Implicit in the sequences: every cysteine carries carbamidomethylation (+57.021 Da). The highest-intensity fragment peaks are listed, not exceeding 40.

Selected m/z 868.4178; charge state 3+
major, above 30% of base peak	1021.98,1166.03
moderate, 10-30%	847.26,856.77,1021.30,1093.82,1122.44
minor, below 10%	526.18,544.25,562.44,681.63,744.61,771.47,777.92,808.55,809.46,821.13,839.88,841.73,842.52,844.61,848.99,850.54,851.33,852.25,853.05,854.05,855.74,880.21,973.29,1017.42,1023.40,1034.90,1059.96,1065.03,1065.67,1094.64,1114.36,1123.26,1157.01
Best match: SGESGGSPGEASILDELKTDLQGEAR
Match confidence: fairly confident, 90%
Modifications: none | Chemical formula: C106H175N31O45 | Error: -1.6 ppm | Explained intensity: 56% | Bonds covered: 10 of 25 | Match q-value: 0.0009 | Source protein: Smoothelin-like protein 1 (Smtnl1, Q99LM3) | Protein positions: 61-86 | Species: Mus musculus | Neutral mass: 2602.232 Da | Residues whose order the peaks leave open: S1-E3, G9-E10, S12-I13, L14-L17, K18-R26
Fragment annotation:
y9 1017.42
y13²⁺ 744.61
y15²⁺ 844.61
y16²⁺ 880.21
y18²⁺ 973.29
y19²⁺ 1021.98
y20²⁺ 1065.03
y21²⁺ 1093.82
y22²⁺ 1122.44
y23²⁺ 1166.03
b7-H2O 544.25

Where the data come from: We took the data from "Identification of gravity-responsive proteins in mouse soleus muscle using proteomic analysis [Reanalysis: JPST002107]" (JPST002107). The analysed material came from Mus musculus. Protein digestion was performed with trypsin. The spectra come from LTQ Orbitrap Elite, and fragmentation was by CID. MS2 resolution: low (0.5 m/z tolerance).